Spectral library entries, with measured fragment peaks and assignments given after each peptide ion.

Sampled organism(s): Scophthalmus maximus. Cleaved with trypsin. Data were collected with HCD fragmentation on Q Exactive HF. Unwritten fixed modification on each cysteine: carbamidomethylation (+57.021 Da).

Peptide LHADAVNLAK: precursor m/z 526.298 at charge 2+
110.071  20.2 [Imm-H], 129.102  16.4 [y1-H2O], 130.086  10.5 [y1-NH3], 136.076  4.2,
143.118  3.2, 147.113  24.1 [y1], 166.061  31.3, 169.098  5.0,
178.134  3.8, 187.109  7.5, 187.144  8.3, 200.140  4.0 [y2-H2O],
209.104  7.0 [internal HA], 215.102  8.9, 218.150  12.9 [y2], 223.155  24.0 [a2],
234.123  26.9, 251.150  78.9 [b2], 322.187  13.3 [b3], 331.233  4.9 [y3],
361.183  4.9 [b7++], 402.237  6.4, 418.698  10.5, 445.276  8.3 [y4],
446.264  4.8, 469.756  84.0 [y9++], 471.221  3.1, 508.251  4.4 [b5],
508.781  12.0, 516.280  5.6, 517.289  8.2 [p-H2O++], 544.344  3.8 [y5],
547.307  7.1, 584.305  6.7, 599.315  5.0, 607.324  5.9 [b6],
608.276  4.7, 615.384  10.1 [y6], 640.340  8.1, 663.314  13.8,
709.366  4.9, 710.370  15.0, 713.402  3.1, 721.363  24.3 [b7],
727.372  7.0, 728.376  8.0, 730.410  20.9 [y7], 770.414  4.1,
771.408  4.9, 776.399  5.1, 777.392  5.1, 781.410  3.1,
784.427  3.5 [y8-NH3], 792.401  4.2, 798.410  13.5, 799.413  16.8,
801.446  100.0 [y8], 821.406  3.3, 834.447  7.6 [b8], 836.388  4.4,
839.417  15.6, 848.450  3.8, 905.479  4.7 [b9], 954.443  25.5
Posterior probability: 99%

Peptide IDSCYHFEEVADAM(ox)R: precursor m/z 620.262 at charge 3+
110.071  63.4 [Imm-H], 120.081  35.1 [Imm-F], 129.102  58.8, 130.065  19.5,
130.086  18.9, 136.076  73.2 [Imm-Y], 143.118  23.0, 147.113  31.1,
159.091  53.3, 171.113  24.9, 175.119  45.3 [y1], 183.113  22.0,
187.108  45.3, 199.181  13.8, 201.123  57.6 [a2], 204.134  13.5,
229.118  49.9 [b2], 240.098  14.5, 329.191  25.4 [y3-CH4SO], 353.188  16.4,
393.194  27.2 [y3], 475.225  68.9, 508.220  18.1 [y4], 515.259  22.3 [y5-CH4SO],
578.773  15.4, 579.261  58.5 [y5], 588.310  68.2, 593.278  16.6,
603.310  14.9, 610.850  46.0, 611.281  18.0, 614.322  16.1,
614.636  14.4, 642.229  14.0, 663.217  21.8, 678.324  23.1 [y6],
701.865  15.8, 724.401  16.2, 743.366  18.9 [y7-CH4SO], 755.417  20.7,
772.330  18.1 [y12++], 774.395  43.2, 780.942  14.2, 783.838  48.9 [y13-CH4SO++],
792.390  14.0, 801.401  21.3, 810.425  14.6, 815.835  74.4 [y13++],
823.885  23.3, 841.345  62.7, 845.961  15.8, 846.481  14.1,
864.853  24.3, 869.503  13.9, 872.413  22.6 [y8-CH4SO], 873.344  100.0 [y14++],
925.355  20.2, 936.423  23.8 [y8], 939.328  14.6, 1019.484  23.7 [y9-CH4SO],
1083.487  30.1 [y9], 1088.408  14.0, 1156.549  17.6 [y10-CH4SO], 1181.454  16.0 [b9]
Posterior probability: 99%

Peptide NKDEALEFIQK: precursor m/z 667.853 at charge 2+
110.071  8.3, 120.081  15.6 [Imm-F], 129.102  93.3 [y1-H2O], 130.087  12.0 [y1-NH3],
133.061  25.4, 136.076  51.9, 147.113  34.9 [y1], 175.119  12.0,
184.108  14.0, 198.123  13.8, 209.092  37.5, 225.135  7.4 [b2-H2O],
226.119  37.5 [b2-NH3], 233.129  7.4, 243.145  21.8 [b2], 249.160  70.8,
254.115  7.8, 257.161  13.1 [y2-H2O], 258.144  23.3 [y2-NH3], 268.093  10.4,
275.172  23.0 [y2], 276.066  7.6, 277.154  18.2, 286.103  11.3,
316.152  21.8, 334.176  21.5, 358.173  17.5 [b3], 376.152  7.7,
385.173  12.2, 388.257  13.7 [y3], 535.324  21.3 [y4], 558.246  13.2 [b5],
610.833  20.9 [y10++], 613.277  12.2, 615.820  36.4, 650.333  10.7,
656.799  15.6, 658.348  9.0, 658.835  14.1, 659.340  33.4 [p-NH3++],
664.367  19.2 [y5], 671.345  10.0 [b6], 705.313  9.9, 733.299  7.9,
777.451  27.4 [y6], 800.379  16.5 [b7], 815.339  12.7, 818.393  16.6,
832.365  13.6, 833.361  15.1, 848.490  30.5 [y7], 902.367  54.2,
905.433  51.5, 931.430  20.3, 933.457  8.1, 947.442  19.7 [b8],
977.529  32.8 [y8], 1001.447  7.8, 1018.521  12.4, 1058.458  100.0,
1060.527  17.9 [b9], 1076.560  8.0, 1092.558  86.1 [y9], 1171.553  8.2 [b10-NH3]
Posterior probability: 99%